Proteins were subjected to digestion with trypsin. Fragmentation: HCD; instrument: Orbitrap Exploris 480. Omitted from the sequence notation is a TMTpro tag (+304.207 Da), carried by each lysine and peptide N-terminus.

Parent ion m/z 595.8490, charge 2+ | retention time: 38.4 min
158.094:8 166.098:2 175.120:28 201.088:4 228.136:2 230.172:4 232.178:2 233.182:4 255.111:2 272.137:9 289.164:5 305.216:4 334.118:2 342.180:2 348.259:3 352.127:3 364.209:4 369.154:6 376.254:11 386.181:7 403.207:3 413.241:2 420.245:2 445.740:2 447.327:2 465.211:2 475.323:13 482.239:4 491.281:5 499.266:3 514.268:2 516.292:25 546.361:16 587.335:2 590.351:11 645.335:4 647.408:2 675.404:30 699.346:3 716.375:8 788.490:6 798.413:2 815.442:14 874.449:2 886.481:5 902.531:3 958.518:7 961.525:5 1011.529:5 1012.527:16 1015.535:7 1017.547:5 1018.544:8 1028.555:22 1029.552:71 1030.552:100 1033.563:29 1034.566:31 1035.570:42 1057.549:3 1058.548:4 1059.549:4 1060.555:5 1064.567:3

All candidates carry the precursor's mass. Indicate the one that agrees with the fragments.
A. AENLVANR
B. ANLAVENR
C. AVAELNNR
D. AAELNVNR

The answer is C.

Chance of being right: 0.99
Peak assignments: y1-NH3 = 158.09, y1 = 175.12, y2-NH3 = 272.14, y2 = 289.16, whole tag = 305.22, internal-LNN = 342.18, a1 = 348.26, b1 = 376.25, y3-NH3 = 386.18, y3 = 403.21, internal-VAEL = 413.24, a2 = 447.33, b2 = 475.32, y4-NH3 = 499.27, y4 = 516.29, b3 = 546.36, precursor-NH3^2 = 587.34, y5 = 645.34, a4 = 647.41, b4 = 675.40, y6-NH3 = 699.35, y6 = 716.38, b5 = 788.49, y7-NH3 = 798.41, y7 = 815.44, b6 = 902.53